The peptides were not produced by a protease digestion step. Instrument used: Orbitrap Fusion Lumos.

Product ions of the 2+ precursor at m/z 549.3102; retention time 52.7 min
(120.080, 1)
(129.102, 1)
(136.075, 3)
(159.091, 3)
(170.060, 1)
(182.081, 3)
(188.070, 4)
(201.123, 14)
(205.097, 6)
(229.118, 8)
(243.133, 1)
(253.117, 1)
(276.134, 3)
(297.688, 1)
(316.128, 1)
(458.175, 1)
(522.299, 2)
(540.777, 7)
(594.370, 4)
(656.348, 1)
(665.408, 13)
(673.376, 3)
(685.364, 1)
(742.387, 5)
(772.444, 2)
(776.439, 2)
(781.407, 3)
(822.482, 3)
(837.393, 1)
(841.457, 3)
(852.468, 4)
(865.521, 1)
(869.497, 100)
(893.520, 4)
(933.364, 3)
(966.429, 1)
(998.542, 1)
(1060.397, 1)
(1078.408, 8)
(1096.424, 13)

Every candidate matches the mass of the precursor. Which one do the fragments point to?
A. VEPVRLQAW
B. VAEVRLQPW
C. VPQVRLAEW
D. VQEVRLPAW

A = VEPVRLQAW. Matches (b and y ions) = 9 for A, 3 for B, 3 for C and 5 for D.

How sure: firm, 99%
Peak identities:
205.097 → y_1
276.134 → y_2
673.376 → y_5
772.444 → y_6
869.497 → y_7
998.542 → y_8
229.118 → b_2
822.482 → b_7
893.520 → b_8
656.348 → y_5-NH3
852.468 → y_7-NH3
201.123 → a_2
865.521 → a_8
594.370 → int PVRLQ
665.408 → int PVRLQA
159.091 → W immonium
Probable second peptide in the scan: QEVGYSIRF (2+, m/z 549.78): y_4 522.299, y_5 685.364, y_6 742.387, y_7 841.457